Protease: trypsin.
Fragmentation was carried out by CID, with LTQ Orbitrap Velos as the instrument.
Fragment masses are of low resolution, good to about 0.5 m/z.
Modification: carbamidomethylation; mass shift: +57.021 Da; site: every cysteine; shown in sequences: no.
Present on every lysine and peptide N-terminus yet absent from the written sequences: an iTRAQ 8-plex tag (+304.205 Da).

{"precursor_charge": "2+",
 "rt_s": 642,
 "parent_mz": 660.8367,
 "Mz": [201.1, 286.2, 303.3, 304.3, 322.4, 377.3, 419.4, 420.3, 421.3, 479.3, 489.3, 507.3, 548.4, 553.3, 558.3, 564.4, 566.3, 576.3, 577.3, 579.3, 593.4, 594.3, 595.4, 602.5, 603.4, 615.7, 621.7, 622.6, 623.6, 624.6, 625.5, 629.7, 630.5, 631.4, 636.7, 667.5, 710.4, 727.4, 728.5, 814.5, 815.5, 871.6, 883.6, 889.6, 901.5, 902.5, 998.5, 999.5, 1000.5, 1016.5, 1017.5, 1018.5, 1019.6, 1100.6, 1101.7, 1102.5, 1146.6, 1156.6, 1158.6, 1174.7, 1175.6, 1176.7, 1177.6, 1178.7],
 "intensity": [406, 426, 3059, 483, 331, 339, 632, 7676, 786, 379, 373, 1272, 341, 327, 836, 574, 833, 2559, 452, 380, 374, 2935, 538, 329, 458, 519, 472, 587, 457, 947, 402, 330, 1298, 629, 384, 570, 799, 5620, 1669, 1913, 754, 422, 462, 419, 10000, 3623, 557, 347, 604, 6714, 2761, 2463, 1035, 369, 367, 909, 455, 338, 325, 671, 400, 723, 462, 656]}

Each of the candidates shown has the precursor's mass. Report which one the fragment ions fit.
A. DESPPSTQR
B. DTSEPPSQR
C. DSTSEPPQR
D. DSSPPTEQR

Candidate D. Compare the matched b and y ions: 6 for A, 5 for B, 7 for C and 11 for D.

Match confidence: firm, 99%
Ion assignments: 303.3: y2 | 630.5: y5 | 727.4: y6 | 814.5: y7 | 901.5: y8 | 420.3: b1 | 507.3: b2 | 594.3: b3 | 889.6: b6 | 1146.6: b8 | 286.2: y2-NH3 | 710.4: y6-NH3 | 883.6: y8-H2O | 489.3: b2-H2O | 576.3: b3-H2O | 871.6: b6-H2O | 1000.5: b7-H2O | 479.3: a2 | 566.3: a3 | 421.3: b1 iso1 | 577.3: b3-H2O iso1 | 595.4: b3 iso1 | 631.4: y5 iso1 | 728.5: y6 iso1 | 815.5: y7 iso1 | 902.5: y8 iso1